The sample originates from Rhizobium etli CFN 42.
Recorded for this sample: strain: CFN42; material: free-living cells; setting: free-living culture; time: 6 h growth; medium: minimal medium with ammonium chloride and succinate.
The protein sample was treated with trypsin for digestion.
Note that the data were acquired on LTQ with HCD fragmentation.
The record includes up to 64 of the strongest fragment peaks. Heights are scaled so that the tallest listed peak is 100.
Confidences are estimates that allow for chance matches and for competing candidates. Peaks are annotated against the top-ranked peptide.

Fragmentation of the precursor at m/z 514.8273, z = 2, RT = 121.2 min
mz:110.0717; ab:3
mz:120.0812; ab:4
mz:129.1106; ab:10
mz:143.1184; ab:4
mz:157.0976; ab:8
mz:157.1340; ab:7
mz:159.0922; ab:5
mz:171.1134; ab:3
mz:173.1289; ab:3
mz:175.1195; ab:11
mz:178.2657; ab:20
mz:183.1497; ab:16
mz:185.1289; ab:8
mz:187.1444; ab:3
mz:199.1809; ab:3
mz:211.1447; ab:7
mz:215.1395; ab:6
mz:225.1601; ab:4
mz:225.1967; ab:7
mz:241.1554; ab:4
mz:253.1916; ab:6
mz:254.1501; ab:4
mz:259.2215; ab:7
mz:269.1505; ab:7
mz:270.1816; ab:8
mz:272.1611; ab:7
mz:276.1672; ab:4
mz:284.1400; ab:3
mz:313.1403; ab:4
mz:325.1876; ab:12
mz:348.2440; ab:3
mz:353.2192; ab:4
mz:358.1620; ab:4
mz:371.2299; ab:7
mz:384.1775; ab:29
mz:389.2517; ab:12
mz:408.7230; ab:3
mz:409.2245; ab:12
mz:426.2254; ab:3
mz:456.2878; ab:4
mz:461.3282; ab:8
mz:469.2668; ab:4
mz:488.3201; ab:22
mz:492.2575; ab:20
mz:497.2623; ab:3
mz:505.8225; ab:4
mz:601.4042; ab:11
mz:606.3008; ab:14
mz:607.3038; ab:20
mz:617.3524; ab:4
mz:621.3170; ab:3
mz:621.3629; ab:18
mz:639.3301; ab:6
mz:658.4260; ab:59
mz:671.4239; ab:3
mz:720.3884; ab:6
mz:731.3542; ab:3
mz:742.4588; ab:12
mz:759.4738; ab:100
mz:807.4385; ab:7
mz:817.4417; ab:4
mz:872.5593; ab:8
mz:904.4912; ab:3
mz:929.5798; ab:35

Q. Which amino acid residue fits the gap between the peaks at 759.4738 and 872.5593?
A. That is a gap of 113.0855, so it matches leucine or isoleucine (L/I) (residue mass 113.0841).

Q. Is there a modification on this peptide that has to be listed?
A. Nope.

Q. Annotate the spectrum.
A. 175.1195 [y1]; 276.1672 [y2]; 389.2517 [y3]; 488.3201 [y4]; 601.4042 [y5]; 658.4260 [y6]; 759.4738 [y7]; 872.5593 [y8]; 929.5798 [y9]; 157.0976 [b2]; 270.1816 [b3]; 371.2299 [b4]; 456.2878 [y9-H2O(2+)]; 353.2192 [b4-H2O]; 505.8225 [precursor-H2O(2+)]; 143.1184 [internal GI-CO]; 171.1134 [internal GI]; 187.1444 [internal IT-CO]; 215.1395 [internal IT]; 254.1501 [internal GIT-H2O]; 272.1611 [internal GIT]

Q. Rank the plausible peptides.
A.
* VGITGLVLTR | 99%

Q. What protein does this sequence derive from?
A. Signal recognition particle protein (ffh, Q2K384), residues 240 to 249.

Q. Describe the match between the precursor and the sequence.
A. Since the calculated m/z is 514.8268, the error works out to +1.0 ppm.

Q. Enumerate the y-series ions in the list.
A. y1, y2, y3, y4, y5, y6, y7, y8 and y9.

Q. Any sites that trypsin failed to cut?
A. Missed cleavages: none.